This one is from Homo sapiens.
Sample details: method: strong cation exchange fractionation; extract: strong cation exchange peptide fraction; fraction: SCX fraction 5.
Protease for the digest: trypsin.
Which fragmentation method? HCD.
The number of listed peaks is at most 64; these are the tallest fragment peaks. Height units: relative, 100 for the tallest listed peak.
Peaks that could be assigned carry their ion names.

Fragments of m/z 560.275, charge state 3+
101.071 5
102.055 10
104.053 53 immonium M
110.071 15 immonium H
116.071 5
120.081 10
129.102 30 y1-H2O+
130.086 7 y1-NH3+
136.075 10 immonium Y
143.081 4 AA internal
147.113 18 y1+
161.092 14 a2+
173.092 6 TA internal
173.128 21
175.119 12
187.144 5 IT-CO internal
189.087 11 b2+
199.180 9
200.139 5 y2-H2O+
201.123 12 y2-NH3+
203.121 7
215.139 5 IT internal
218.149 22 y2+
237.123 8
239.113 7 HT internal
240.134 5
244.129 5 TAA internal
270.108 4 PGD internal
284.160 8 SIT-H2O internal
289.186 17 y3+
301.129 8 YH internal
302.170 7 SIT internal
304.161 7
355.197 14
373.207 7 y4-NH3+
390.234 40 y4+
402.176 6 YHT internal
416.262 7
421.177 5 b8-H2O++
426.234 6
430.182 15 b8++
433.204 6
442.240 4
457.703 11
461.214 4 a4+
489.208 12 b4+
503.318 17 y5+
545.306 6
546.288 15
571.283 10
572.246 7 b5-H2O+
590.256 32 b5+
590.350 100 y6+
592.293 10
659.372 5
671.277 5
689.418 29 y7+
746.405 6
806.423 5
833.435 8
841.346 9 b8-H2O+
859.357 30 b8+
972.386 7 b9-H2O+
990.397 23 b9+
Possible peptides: {"TSYHTPGDMVSITAAK": 0.99}
PTMs: none | Molecular formula: C72H115N19O25S | Monoisotopic mass: 1677.8032 Da | Cleavages seen: 11 of 15 | Protein: Nebulin (NEB, P20929) | Residues: 1379-1394 | Organism: Homo sapiens | Observed mass: 1677.803 Da | Stretches of unproven order: T1-S2, Y3-H4, P6-D8